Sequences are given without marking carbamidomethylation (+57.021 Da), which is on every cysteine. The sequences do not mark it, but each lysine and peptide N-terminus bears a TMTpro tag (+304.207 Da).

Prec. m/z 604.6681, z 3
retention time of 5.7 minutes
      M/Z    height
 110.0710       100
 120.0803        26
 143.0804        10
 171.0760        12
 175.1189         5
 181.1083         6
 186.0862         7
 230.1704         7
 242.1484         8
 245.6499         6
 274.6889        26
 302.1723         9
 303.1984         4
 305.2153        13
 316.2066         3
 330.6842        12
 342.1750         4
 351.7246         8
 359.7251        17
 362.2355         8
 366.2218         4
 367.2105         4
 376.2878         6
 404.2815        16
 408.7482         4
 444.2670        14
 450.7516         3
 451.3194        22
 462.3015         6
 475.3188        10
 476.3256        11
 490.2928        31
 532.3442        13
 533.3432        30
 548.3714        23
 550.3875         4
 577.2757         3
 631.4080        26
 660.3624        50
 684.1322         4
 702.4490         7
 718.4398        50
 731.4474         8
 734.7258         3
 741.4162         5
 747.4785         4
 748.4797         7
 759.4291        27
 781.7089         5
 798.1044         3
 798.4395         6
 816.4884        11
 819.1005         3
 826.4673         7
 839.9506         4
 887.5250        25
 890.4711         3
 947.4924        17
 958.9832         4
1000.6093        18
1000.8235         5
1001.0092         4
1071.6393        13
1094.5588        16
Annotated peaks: Imm-F = 120.0803; y2(2+) = 274.6889; y3(2+) = 303.1984; tag ion = 305.2153; y4(2+) = 359.7251; b1 = 362.2355; y1 = 451.3194; a2 = 462.3015; b2 = 490.2928; y2 = 548.3714; b4 = 660.3624; y4 = 718.4398; b5-H2O = 741.4162; b5 = 759.4291; b6 = 890.4711; b7 = 947.4924; b8 = 1094.5588
Assignment: GQP[Oxidation]GVMGFP[Oxidation]GPK
Estimated confidence: 0.75
Competing matches: anything else (confidence 0.25)
Neutral mass: 1810.982 Da

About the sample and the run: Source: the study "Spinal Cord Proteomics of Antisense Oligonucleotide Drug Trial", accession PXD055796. The sample material stems from Homo sapiens. Experimental condition: run type: fraction series; material: spinal cord tissue; extract: high-pH reversed-phase peptide fraction; fraction: 23. Proteins were digested with trypsin. Mass spectrometer: Orbitrap Astral. Fragmentation method: HCD.